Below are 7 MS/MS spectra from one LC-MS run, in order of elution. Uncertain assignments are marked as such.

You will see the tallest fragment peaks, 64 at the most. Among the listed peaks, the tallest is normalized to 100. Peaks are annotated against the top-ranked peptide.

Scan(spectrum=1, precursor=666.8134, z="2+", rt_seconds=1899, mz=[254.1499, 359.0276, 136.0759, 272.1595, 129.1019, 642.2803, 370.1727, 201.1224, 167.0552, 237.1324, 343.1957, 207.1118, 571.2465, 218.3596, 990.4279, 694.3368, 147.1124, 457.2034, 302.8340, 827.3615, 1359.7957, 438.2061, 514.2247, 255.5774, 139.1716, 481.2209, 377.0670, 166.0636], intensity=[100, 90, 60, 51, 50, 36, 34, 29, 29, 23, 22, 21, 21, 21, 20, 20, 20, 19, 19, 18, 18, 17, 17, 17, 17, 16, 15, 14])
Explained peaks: y3+ = 370.1727 | y4+ = 457.2034 | y5+ = 514.2247 | y6+ = 571.2465 | y7+ = 642.2803 | y9+ = 827.3615 | y10+ = 990.4279 | b3+ = 272.1595 | b4+ = 343.1957 | b3-H2O+ = 254.1499 | int(SL) = 201.1224 | int(HV) = 237.1324 | imm Y = 136.0759
ID: ASLAYNAAGGSHVD
Certainty: 0.99
Elemental formula: C56H85N17O21
Residues whose order the peaks leave open: A1-L3, N6-A7, H12-D14

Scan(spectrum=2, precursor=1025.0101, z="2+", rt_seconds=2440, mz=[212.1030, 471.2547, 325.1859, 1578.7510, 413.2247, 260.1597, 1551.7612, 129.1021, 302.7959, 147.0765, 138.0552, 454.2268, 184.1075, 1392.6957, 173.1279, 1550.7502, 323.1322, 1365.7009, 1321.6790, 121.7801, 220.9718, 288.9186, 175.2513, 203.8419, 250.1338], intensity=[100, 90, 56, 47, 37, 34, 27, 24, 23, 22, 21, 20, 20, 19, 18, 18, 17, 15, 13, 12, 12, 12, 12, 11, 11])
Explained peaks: y1+ = 147.0765 | y2+ = 260.1597 | y4+ = 471.2547 | b4+ = 413.2247 | b14+ = 1392.6957 | b16+ = 1578.7510 | y4-NH3+ = 454.2268 | int(NP-CO) = 184.1075 | int(NP) = 212.1030 | int(PNL) = 325.1859
ID: RAANPAQNQAEGLAGEPNLQ
Certainty: 0.90
Elemental formula: C84H137N29O31
Residues whose order the peaks leave open: R1-N4, P5-A14, G15-E16, P17-N18

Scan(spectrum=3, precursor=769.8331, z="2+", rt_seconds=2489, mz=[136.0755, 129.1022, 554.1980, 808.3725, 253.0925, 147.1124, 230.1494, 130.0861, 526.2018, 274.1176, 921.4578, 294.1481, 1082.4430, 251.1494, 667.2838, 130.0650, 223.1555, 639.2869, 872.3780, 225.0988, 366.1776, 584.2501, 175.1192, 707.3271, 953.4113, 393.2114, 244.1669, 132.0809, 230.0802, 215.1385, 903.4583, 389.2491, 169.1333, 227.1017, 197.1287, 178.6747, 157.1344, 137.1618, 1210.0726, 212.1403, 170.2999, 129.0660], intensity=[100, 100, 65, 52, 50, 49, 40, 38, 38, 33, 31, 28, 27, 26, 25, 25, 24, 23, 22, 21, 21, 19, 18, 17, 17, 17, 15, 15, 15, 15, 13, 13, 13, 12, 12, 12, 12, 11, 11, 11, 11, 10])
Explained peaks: y1+ = 147.1124 | y2+ = 294.1481 | y7+ = 872.3780 | b4+ = 554.1980 | b5+ = 667.2838 | b8+ = 953.4113 | b9+ = 1082.4430 | y1-H2O+ = 129.1022 | y1-NH3+ = 130.0861 | y2-CH4SO+ = 230.1494 | y3-CH4SO+ = 393.2114 | a2+ = 274.1176 | a4+ = 526.2018 | a5+ = 639.2869 | int(DHL) = 366.1776 | imm Y = 136.0755
ID: DWDHLTGQEYM[Oxidation]K
Certainty: 0.99
Elemental formula: C67H95N17O23S
Residues whose order the peaks leave open: D1-H4, T6-Q8

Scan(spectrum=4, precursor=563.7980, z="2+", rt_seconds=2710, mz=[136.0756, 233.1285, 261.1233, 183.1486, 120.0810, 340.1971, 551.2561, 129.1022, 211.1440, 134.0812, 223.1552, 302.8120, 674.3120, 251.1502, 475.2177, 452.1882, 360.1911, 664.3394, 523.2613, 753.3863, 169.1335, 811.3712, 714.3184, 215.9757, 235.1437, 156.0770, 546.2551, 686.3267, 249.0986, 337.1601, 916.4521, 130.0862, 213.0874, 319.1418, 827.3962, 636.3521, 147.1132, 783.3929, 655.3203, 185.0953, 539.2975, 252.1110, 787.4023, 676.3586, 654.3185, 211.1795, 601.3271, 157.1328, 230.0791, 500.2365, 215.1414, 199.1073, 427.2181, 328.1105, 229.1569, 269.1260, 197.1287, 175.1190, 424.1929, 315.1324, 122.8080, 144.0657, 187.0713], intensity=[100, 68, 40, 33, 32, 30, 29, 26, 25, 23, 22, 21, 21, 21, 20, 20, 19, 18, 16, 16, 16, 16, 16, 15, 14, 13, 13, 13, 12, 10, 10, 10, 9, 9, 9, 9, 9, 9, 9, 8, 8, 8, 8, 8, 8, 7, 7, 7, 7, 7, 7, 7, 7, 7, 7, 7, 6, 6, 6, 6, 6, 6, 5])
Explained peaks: y3+ = 340.1971 | y5+ = 539.2975 | y6+ = 654.3185 | y7+ = 753.3863 | y8+ = 916.4521 | b2+ = 211.1440 | b7+ = 787.4023 | a2+ = 183.1486 | int(DAQ) = 315.1324 | int(AQH) = 337.1601 | int(PYV) = 360.1911 | int(DAQH) = 452.1882 | int(PYVD) = 475.2177 | int(PYVDA) = 546.2551 | int(PYVDAQ) = 674.3120 | imm Y = 136.0756
ID: LPYVDAQHIA
Certainty: 0.80
Also possible: none of these (0.20)

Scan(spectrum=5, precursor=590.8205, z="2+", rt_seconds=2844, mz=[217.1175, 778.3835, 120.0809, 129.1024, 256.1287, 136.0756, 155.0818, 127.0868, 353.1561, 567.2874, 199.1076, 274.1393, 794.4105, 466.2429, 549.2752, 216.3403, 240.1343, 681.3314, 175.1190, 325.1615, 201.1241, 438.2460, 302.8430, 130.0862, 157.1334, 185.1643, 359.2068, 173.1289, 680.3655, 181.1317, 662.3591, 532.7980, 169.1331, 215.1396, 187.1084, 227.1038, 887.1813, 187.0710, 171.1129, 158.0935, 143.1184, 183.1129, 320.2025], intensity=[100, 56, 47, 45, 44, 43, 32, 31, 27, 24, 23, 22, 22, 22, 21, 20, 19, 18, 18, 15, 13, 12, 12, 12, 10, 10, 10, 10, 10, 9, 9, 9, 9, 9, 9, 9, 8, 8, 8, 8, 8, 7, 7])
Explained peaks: y2+ = 217.1175 | y3+ = 274.1393 | b4+ = 353.1561 | b5+ = 466.2429 | b6+ = 567.2874 | b7+ = 680.3655 | b9+ = 794.4105 | y2-H2O+ = 199.1076 | y3-H2O+ = 256.1287 | b6-H2O+ = 549.2752 | b7-H2O+ = 662.3591 | a4+ = 325.1615 | a5+ = 438.2460
ID: TGGHLTIGGLGPT
Certainty: 0.99
Elemental formula: C51H85N15O17
Residues whose order the peaks leave open: T1-H4, P12-T13

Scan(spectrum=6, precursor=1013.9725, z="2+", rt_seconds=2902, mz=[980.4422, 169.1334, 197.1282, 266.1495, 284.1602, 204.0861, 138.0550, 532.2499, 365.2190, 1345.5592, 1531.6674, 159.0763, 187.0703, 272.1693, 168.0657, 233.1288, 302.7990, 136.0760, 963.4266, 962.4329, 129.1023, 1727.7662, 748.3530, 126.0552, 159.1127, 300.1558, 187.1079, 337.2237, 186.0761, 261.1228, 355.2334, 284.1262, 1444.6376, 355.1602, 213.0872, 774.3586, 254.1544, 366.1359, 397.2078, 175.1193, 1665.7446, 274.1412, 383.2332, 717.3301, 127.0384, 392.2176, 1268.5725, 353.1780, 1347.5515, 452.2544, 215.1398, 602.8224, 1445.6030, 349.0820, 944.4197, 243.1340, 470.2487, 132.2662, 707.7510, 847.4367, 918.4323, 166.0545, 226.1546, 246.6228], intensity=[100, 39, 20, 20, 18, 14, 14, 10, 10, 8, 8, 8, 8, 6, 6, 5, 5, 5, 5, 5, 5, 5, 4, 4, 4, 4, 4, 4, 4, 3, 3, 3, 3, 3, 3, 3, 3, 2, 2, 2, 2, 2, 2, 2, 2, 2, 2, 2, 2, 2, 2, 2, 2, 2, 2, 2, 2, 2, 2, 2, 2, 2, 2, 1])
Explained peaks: y9+ = 980.4422 | y12+ = 1345.5592 | y13+ = 1444.6376 | y14+ = 1531.6674 | y16+ = 1727.7662 | b2+ = 187.0703 | b3+ = 300.1558 | b4+ = 397.2078 | y9-H2O+ = 962.4329 | y9-NH3+ = 963.4266 | a2+ = 159.0763 | int(PVS-H2O) = 266.1495 | int(SVS) = 274.1412 | int(PVS) = 284.1602 | int(YDPR) = 532.2499 | int(PRYDNA) = 717.3301 | imm Y = 136.0760
ID: DAIPVSVSYDPRYDNAGTS
Certainty: 0.90
Elemental formula: C87H131N23O33
Residues whose order the peaks leave open: D1-A2, S8-D10, P11-S19

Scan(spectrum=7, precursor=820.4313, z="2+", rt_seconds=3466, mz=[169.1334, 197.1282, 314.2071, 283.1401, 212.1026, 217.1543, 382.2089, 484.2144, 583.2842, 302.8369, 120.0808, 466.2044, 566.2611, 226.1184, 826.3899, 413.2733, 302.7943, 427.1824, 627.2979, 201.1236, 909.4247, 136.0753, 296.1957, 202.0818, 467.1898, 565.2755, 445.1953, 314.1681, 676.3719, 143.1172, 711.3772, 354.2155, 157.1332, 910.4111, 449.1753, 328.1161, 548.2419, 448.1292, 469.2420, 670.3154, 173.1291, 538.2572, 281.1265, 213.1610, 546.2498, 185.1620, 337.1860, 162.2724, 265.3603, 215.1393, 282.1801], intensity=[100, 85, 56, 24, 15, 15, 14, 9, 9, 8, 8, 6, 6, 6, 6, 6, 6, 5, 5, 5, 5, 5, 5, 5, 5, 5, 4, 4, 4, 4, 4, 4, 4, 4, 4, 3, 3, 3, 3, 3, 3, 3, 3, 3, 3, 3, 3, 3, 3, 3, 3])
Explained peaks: y2+ = 217.1543 | y3+ = 314.2071 | y4+ = 413.2733 | b2+ = 202.0818 | b5+ = 484.2144 | b6+ = 583.2842 | b7+ = 670.3154 | y3-H2O+ = 296.1957 | b3-H2O+ = 281.1265 | b5-H2O+ = 466.2044 | b5-NH3+ = 467.1898 | b6-H2O+ = 565.2755 | b6-NH3+ = 566.2611 | int(PNA) = 283.1401 | int(PNAV) = 382.2089 | int(SLED) = 445.1953 | int(PNAVS) = 469.2420
ID: SNPNAVSLEDTVVPVV
Certainty: 0.90
Elemental formula: C71H118N18O26
Residues whose order the peaks leave open: S1-N2, P3-A5, L8-V12

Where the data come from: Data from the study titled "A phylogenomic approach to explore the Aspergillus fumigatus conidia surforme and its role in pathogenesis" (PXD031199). The sample: material: conidial surface peptides (trypsin shaving); medium: potato dextrose agar. Protease: trypsin. Instrument | Q Exactive HF.